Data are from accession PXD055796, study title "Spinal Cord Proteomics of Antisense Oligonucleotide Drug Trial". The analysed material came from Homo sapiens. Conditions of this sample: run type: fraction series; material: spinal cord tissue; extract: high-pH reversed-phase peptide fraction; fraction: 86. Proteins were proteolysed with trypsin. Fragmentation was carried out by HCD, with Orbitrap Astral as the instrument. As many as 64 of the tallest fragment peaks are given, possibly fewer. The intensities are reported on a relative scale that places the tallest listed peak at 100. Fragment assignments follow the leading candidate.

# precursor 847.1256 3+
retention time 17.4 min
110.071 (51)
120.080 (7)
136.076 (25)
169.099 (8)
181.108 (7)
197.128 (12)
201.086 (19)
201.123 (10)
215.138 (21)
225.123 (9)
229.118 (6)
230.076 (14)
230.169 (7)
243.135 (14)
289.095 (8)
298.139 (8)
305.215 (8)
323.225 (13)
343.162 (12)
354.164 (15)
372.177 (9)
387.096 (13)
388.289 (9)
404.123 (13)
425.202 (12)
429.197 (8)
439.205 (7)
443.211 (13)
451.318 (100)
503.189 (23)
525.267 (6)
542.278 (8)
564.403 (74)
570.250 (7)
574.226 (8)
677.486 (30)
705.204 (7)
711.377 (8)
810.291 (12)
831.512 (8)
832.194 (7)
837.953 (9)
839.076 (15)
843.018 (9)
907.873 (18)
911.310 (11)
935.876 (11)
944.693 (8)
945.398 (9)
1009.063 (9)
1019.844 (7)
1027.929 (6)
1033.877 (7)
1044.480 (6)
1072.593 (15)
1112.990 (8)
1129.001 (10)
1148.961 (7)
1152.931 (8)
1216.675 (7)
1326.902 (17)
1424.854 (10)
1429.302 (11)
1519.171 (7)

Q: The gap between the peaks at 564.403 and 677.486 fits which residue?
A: Measured gap 113.083 versus residue mass 113.084: a match to leucine or isoleucine (L/I).

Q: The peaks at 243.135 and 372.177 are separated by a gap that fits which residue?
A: The distance between the peaks is 129.042, which fits the residue mass of glutamate (E), 129.043.

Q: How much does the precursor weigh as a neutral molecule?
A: In daltons, 2538.355, from (m/z − 1.00728) × 3.

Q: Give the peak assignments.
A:
y1: 451.32
y2: 564.40
y3: 677.49
b2: 243.14
b3: 372.18
b4: 443.21
b5: 542.28
b8: 945.40
b9: 1044.48
b2-H2O: 225.12
b3-H2O: 354.16
b4-H2O: 425.20
a2: 215.14
int. QDV: 343.16
int. C[+57.0215]QD: 404.12
int. VC[+57.0215]QD: 503.19
imm. Y: 136.08
whole tag: 305.22

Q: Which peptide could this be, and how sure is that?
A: ELEAVC[+57.0215]QDVLSLLDNYLIK[+304.2071]
Assignment confidence: 99%

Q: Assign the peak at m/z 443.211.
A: m/z 443.211 is labelled b4, which refers to the first 4 residues (ELEA), charge 1+.

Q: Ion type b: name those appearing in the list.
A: b2, b3, b4, b5, b8 and b9.